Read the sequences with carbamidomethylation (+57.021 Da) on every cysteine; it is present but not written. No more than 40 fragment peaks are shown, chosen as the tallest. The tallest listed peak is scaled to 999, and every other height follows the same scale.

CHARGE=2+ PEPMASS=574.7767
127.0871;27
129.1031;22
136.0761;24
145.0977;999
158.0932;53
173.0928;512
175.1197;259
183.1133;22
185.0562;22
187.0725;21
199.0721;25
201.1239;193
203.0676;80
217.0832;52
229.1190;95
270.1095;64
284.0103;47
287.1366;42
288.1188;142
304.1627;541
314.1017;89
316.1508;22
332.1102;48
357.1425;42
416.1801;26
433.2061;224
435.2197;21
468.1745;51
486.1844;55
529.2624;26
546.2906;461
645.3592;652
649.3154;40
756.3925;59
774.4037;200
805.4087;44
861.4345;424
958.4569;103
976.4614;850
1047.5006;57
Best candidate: TADSEVLEER
Estimated confidence: 0.99
Other possibilities: none
Elemental formula: C46H77N13O21 | Mass error: +2.7 ppm | Bonds covered: 9 of 9 | Protein match: Complex I assembly factor TIMMDC1, mitochondrial (TIMMDC1, Q9NPL8) | Species: Homo sapiens | Neutral mass: 1147.539 Da | Residues the ladder does not order: none
Fragment matches:
y1 +R	175.1197
y2 +E	304.1627
y3 +E	433.2061
y4 +L	546.2906
y5 +V	645.3592
y6 +E	774.4037
y7 +S	861.4345
y8 +D	976.4614
y9 +A	1047.5006
b2 +TA	173.0928
b3 +D	288.1188
y1-NH3	158.0932
y2-NH3	287.1366
y3-NH3	416.1801
y4-NH3	529.2624
y6-H2O	756.3925
y8-H2O	958.4569
b3-H2O	270.1095
b4-H2O	357.1425
b5-H2O	486.1844
a2	145.0977
int DS-H2O	185.0562
int AD	187.0725
int SE-H2O	199.0721
int EV-CO	201.1239
int DS	203.0676
int SE	217.0832
int EV	229.1190
int DSE-H2O	314.1017
int SEV	316.1508
int DSE	332.1102

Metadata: Organism: Homo sapiens. Frag. method: HCD.